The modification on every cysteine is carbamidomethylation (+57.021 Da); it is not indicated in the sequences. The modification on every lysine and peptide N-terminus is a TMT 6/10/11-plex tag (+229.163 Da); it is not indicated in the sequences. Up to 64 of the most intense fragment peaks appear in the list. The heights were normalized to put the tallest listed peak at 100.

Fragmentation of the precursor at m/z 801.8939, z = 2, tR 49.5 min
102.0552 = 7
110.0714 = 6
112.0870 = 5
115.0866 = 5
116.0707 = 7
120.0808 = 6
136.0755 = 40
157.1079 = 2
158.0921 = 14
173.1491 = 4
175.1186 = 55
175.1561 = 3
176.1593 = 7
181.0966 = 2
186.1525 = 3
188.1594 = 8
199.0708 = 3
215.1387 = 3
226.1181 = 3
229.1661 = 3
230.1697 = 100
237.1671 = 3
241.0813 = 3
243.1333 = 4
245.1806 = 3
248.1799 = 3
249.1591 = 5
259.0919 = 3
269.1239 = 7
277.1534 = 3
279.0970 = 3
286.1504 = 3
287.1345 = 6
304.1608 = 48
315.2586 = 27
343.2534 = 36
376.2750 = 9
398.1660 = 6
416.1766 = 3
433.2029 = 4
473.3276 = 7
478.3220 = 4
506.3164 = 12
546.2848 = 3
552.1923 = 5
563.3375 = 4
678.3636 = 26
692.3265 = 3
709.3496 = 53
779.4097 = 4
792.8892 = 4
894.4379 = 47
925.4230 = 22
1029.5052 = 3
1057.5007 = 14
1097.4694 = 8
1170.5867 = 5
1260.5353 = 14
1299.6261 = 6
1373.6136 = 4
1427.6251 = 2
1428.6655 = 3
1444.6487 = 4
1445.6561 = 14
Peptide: LYGDTDYLEER
Assignment confidence: 99%
Chemical formula: C68[13C]4H108N15[15N]O25 | Mass error: -2.7 ppm | Share of listed intensity explained: 83% | Measured neutral mass: 1601.773 Da | Order not fixed by the main ion series: none
Fragment assignments:
- tag ion, 230.1697
- y1, 175.1186
- y5, 709.3496
- y2, 304.1608
- b6, 894.4379
- Y immonium, 136.0755
- b1, 343.2534
- a1, 315.2586
- b4, 678.3636
- y7, 925.4230
- y1-NH3, 158.0921
- b7, 1057.5007
- y10, 1260.5353
- b2, 506.3164
- y9, 1097.4694
- E immonium, 102.0552
- b9, 1299.6261
- y2-NH3, 287.1345
- b8, 1170.5867
- R-NH3 immonium, 112.0870
- int. YL-CO, 249.1591
- b3, 563.3375
- y3, 433.2029
- int. LE, 243.1333
- a2, 478.3220
- p-H2O(2+), 792.8892
- b5, 779.4097
- a7, 1029.5052
- b10, 1428.6655
- y4, 546.2848
- int. YL, 277.1534
- int. EE, 259.0919
- y3-NH3, 416.1766
- y5-NH3, 692.3265
- int. LE-CO, 215.1387
- y2-H2O, 286.1504
- int. EE-H2O, 241.0813
- int. DY, 279.0970
- y1-H2O, 157.1079

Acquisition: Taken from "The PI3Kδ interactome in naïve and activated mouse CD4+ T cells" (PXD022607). The sample analysed here came from Mus musculus. Experimental condition: material: CD4+ T cell blasts; extract: streptavidin affinity purification; mixed: p110δ-AviTag vs control pull-down, unstimulated vs TCR-stimulated. Protease for the digest: trypsin. Instrument and fragmentation method: Q Exactive Plus, HCD.